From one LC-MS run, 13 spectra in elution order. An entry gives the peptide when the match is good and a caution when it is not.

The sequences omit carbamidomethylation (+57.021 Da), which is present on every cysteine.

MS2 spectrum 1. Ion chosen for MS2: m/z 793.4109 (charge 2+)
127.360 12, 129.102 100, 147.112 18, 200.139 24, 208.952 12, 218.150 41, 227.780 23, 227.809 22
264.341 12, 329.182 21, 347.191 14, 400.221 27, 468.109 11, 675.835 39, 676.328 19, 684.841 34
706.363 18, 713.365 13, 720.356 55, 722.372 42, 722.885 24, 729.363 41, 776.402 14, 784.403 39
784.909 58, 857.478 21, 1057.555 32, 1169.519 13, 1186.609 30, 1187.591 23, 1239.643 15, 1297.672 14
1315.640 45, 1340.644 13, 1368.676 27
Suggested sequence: AAKEEAERPEKEAK (99%)
Intensity explained: 74% | Order not fixed by the main ion series: A6-E7, R8-K11
Fragment annotation:
129.102: y1-H2O
147.112: y1
200.139: y2-H2O
218.150: y2
329.182: y3-H2O
347.191: y3
400.221: b4
675.835: b12-H2O^2
676.328: b12-NH3^2
684.841: b12^2
713.365: y12-H2O^2
720.356: b13^2
722.372: y12^2
784.403: prec-H2O^2
784.909: prec-NH3^2
857.478: y7
1057.555: y9
1186.609: y10
1239.643: b11
1315.640: y11
1368.676: b12

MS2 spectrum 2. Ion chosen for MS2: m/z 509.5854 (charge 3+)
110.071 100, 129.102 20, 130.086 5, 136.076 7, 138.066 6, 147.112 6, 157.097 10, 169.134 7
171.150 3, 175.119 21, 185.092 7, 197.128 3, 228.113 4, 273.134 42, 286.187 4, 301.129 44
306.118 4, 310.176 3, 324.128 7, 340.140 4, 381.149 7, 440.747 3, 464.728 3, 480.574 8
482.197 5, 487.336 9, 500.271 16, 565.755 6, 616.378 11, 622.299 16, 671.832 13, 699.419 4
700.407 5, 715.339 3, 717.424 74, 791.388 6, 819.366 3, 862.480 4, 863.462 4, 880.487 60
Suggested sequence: SPVLDSHGDKSQEK (99%)
Intensity explained: 36% | Order not fixed by the main ion series: D5-S6, G8-D9, K10-E13
Fragment annotation:
110.071: imm H
129.102: y1-H2O
130.086: y1-NH3
147.112: y1
157.097: a2
185.092: b2
310.176: y5^2
464.728: y8^2
480.574: y13^3
565.755: y10^2
622.299: y11^2
671.832: y12^2
791.388: y7
Probably co-isolated: HYTEAIKR (2+, m/z 509.28): y1 175.119, b2 301.129, y4 487.336, y5 616.378, b6 715.339, y6 717.424, y7 880.487

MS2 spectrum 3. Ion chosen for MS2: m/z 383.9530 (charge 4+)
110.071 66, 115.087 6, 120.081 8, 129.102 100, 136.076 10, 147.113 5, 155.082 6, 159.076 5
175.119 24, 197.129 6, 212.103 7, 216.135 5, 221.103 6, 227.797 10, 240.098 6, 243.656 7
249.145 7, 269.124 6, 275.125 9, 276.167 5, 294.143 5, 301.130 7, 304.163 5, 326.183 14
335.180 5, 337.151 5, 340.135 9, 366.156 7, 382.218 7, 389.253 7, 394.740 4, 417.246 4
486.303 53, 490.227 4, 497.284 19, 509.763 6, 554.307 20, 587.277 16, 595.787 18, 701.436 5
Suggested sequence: LTKGDDDSSKPITR (99%)
Intensity explained: 29% | Order not fixed by the main ion series: L1-K3, G4-D5, S9-K10
Fragment annotation:
175.119: y1
197.129: b2-H2O
243.656: y4^2
276.167: y2
389.253: y3
394.740: y7^2
486.303: y4
509.763: y9^2
587.277: y11-NH3^2
595.787: y11^2
701.436: y6

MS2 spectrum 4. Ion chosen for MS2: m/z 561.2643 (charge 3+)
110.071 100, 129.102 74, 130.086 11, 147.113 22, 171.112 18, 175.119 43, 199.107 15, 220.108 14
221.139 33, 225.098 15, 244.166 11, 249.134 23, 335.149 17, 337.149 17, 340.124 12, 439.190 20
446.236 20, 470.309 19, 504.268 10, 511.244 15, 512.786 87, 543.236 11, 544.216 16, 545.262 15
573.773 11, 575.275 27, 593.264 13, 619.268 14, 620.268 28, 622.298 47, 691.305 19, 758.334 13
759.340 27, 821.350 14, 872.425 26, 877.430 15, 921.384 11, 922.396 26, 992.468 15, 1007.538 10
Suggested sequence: HSDVPGPDSSKESSPR (99%)
Intensity explained: 37% | Order not fixed by the main ion series: H1-S2, S9-K11, S13-P15
Fragment annotation:
110.071: imm H
175.119: y1
225.098: b2
340.124: b3
439.190: b4
446.236: y4
545.262: y10^2
573.773: y11^2
575.275: y5
593.264: b6
622.298: y12^2
877.430: y8
992.468: y9

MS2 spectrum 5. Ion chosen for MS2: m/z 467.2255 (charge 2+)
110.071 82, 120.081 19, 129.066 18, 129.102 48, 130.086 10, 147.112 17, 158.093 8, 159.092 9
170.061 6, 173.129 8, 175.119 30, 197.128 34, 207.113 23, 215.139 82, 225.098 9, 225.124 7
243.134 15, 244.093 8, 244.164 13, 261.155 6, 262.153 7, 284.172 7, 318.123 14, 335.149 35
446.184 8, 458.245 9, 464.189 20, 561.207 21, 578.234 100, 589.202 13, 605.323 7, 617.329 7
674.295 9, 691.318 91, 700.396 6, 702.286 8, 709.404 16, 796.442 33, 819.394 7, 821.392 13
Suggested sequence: EIINECR (99%)
Intensity explained: 51% | Order not fixed by the main ion series: E1-I2
Fragment annotation:
158.093: y1-NH3
175.119: y1
215.139: a2
225.124: b2-H2O
243.134: b2
244.093: internal NE
318.123: y2-NH3
335.149: y2
446.184: y3-H2O
464.189: y3
561.207: y4-NH3
578.234: y4
674.295: y5-NH3
691.318: y5

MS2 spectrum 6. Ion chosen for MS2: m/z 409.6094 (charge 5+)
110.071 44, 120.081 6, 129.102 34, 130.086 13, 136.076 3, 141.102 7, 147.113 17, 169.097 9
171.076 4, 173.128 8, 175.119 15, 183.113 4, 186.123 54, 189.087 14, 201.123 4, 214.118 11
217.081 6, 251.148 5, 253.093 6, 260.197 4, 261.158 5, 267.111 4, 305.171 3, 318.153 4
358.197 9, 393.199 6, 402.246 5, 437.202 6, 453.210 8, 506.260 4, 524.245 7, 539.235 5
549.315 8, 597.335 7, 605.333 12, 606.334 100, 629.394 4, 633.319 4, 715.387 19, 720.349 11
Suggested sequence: SLHDALSGHTSNNIHEAIK (90%)
Intensity explained: 30% | Order not fixed by the main ion series: S1-L2, H3-D4, L6-I14, H15-A17
Fragment annotation:
110.071: imm H
129.102: y1-H2O
130.086: y1-NH3
147.113: y1
173.128: a2
183.113: b2-H2O
201.123: b2
260.197: y2
453.210: b4
524.245: b5
597.335: y5

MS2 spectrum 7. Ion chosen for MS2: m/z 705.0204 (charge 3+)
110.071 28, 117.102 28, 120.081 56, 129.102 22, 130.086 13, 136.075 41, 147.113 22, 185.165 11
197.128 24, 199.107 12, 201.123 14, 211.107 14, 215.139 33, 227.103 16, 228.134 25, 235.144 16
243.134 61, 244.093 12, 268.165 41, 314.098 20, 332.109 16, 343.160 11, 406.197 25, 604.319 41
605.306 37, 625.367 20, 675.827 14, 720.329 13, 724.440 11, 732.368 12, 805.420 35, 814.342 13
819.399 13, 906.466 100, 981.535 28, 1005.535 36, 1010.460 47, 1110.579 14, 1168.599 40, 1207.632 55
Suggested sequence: VQDSEISFPEGAEVHVLEK (90%)
Intensity explained: 36% | Order not fixed by the main ion series: V1-Q2, S4-F8, G11-E13, H15-E18
Fragment annotation:
110.071: imm H
120.081: imm F
129.102: y1-H2O
130.086: y1-NH3
147.113: y1
211.107: b2-NH3
228.134: b2
314.098: internal DSE-H2O
332.109: internal DSE
343.160: b3
604.319: y11^2
625.367: y5
724.440: y6
981.535: y9
1110.579: y10
1207.632: y11

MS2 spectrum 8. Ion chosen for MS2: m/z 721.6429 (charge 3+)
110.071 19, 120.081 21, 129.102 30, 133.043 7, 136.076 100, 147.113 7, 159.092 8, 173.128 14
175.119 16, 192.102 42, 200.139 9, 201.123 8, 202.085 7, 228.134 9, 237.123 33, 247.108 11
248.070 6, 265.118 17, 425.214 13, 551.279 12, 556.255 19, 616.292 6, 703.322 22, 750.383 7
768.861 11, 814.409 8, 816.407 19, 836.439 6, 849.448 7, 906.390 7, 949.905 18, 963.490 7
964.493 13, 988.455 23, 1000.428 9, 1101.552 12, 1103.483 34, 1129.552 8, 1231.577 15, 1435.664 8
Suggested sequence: YTSCDTGFKDGDLFMSYR (99%)
Intensity explained: 64% | Order not fixed by the main ion series: C4-D5, G7-F8, G11-D12, S16-Y17
Fragment annotation:
120.081: imm F
133.043: imm C(cam)
136.076: imm Y
175.119: y1
237.123: a2
247.108: b2-H2O
248.070: internal SC
265.118: b2
425.214: y3
556.255: y4
616.292: y10^2
703.322: y5
768.861: y13^2
816.407: y6
906.390: y15^2
949.905: y16^2
988.455: y8
1000.428: y17^2
1103.483: y9
1231.577: y10
1435.664: y12

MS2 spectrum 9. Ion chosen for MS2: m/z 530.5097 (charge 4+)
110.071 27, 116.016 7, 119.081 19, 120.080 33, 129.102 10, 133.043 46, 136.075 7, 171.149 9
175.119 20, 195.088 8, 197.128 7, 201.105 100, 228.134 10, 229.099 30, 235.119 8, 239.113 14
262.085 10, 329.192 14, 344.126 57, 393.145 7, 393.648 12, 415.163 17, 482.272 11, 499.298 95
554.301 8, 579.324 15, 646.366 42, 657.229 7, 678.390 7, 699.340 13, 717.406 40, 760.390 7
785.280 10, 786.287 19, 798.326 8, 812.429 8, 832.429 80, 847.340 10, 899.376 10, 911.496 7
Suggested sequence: LDHLHWPVFGDLDNMGPR (60%)
Fragment annotation:
110.071: imm H
120.080: imm F
175.119: y1
329.192: y3

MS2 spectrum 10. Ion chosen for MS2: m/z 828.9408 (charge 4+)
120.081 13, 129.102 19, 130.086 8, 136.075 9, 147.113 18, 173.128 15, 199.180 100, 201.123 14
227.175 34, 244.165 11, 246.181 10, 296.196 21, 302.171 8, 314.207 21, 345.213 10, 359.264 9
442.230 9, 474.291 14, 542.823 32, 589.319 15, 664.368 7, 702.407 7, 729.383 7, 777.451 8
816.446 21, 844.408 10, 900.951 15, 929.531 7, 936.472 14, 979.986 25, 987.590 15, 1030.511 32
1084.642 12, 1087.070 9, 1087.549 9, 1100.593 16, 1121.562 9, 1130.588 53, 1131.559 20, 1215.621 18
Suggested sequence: LAGAWASEAYTPQGLKPVSTEAPPIIFATPTK (60%)
Fragment annotation:
120.081: imm F
129.102: y1-H2O
130.086: y1-NH3
136.075: imm Y
147.113: y1
345.213: y3
542.823: y10^2
664.368: y6
777.451: y7
987.590: y9
1084.642: y10
Probably co-isolated: LISLTSALDDNKDGNINIDDLVK (3+, m/z 829.44): b2 227.175, y2 246.181, b3 314.207, y3 359.264, y4 474.291, y5 589.319, y6 702.407, y7 816.446, y8 929.531, y10 1100.593, y11 1215.621

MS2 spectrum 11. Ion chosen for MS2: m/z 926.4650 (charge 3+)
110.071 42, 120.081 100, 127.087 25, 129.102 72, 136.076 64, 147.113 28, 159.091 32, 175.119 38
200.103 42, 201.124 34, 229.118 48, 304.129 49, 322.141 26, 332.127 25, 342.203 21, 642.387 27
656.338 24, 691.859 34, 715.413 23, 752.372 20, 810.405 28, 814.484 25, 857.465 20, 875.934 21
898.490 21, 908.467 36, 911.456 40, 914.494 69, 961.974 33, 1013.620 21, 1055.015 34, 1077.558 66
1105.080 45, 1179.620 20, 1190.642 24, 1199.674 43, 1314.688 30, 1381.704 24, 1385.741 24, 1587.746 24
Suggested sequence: SSFVCVILSHGDEGVIYGTNGPVELK (90%)
Intensity explained: 44% | Order not fixed by the main ion series: S1-F3, V4-V15, T19-N20, G21-L25
Fragment annotation:
110.071: imm H
120.081: imm F
129.102: y1-H2O
136.076: imm Y
147.113: y1
304.129: b3-H2O
322.141: b3
342.203: internal VEL
642.387: y6
857.465: y8
914.494: y9
1077.558: y10
1190.642: y11
1587.746: b15

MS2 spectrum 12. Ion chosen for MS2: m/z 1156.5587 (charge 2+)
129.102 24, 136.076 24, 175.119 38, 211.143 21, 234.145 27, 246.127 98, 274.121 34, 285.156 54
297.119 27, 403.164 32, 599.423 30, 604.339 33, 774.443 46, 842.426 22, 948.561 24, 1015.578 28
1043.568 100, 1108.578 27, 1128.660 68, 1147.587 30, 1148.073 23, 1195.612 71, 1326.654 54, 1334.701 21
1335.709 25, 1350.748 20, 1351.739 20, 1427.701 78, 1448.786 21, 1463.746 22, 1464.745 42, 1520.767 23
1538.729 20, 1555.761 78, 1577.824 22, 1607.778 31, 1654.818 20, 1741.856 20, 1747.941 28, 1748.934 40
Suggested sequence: CIESNMLTDMTLQGIEQISK selected as M+1 (80%)
Fragment annotation:
129.102: y1-H2O
234.145: y2
246.127: a2
274.121: b2
403.164: b3
604.339: y5
774.443: y7
1015.578: y9
1463.746: y13
1464.745: y13 iso1

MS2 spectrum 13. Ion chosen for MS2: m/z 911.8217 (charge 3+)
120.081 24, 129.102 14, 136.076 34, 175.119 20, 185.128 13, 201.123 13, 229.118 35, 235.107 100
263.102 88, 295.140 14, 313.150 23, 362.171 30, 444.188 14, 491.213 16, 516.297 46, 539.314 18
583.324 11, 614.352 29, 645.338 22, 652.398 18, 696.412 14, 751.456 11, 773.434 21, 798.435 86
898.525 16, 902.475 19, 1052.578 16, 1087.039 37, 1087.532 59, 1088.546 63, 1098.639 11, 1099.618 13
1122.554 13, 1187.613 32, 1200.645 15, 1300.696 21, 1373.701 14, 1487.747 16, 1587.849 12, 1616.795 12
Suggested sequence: AILGPMLLDQPLDGVTTSLPSPEQLK (90%)
Intensity explained: 18% | Order not fixed by the main ion series: A1-I2, L3-M6, L8-Q10, P11-V15, T16-L19, P20-S21, P22-K26
Fragment annotation:
129.102: y1-H2O
185.128: b2
583.324: b6
614.352: y5
696.412: b7
798.435: y7
1052.578: b10
1200.645: y11
Probably co-isolated: DFVEAPSQMLENWVWEKEPLMR (3+, m/z 912.10): y1 175.119, b2 263.102, b3 362.171, b4 491.213, y4 516.297, y5 645.338, y6 773.434, y7 902.475, y10 1373.701, y11 1487.747, y12 1616.795

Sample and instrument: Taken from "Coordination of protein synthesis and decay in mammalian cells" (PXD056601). The analysed material came from Mus musculus. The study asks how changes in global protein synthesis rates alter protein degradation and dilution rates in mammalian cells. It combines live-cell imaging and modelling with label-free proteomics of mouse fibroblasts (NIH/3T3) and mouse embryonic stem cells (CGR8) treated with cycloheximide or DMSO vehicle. The enzyme used for digestion was trypsin. Instrument: Orbitrap Exploris 480 (fragmentation by HCD).